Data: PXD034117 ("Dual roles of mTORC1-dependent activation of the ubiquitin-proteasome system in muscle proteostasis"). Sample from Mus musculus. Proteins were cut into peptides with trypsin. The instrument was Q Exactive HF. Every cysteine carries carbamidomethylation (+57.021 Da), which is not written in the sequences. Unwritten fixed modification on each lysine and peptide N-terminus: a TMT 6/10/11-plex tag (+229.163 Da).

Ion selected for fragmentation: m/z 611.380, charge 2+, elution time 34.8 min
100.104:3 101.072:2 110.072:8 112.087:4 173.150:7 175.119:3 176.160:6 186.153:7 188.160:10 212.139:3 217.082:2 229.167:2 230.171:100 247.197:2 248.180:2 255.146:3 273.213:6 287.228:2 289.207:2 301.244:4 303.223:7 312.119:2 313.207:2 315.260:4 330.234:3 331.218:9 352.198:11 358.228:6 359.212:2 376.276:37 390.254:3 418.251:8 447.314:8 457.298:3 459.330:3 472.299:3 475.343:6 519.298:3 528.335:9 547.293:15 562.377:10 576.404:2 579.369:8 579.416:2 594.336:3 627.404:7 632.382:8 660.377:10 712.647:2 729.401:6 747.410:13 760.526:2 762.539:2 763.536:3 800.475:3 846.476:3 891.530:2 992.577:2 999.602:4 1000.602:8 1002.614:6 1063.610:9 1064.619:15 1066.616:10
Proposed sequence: TSELSVK [99%]
Molecular formula: C48[13C]8H98N10[15N]2O17 | Calculated mass: 1220.7382 Da | Bond coverage: 6 of 6 | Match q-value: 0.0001 | Protein match: Vitamin D-binding protein (Gc, P21614) | Residues: 88-94 | Taxon: Mus musculus | Precursor neutral mass: 1220.745 Da | Residues whose order the peaks leave open: none
Peaks accounted for: 230.171 -> intact tag, 303.223 -> a1, 331.218 -> b1, 376.276 -> y1, 390.254 -> a2, 418.251 -> b2, 475.343 -> y2, 519.298 -> a3, 547.293 -> b3, 562.377 -> y3, 632.382 -> a4, 660.377 -> b4, 729.401 -> b5-H2O, 747.410 -> b5, 846.476 -> b6, 891.530 -> y6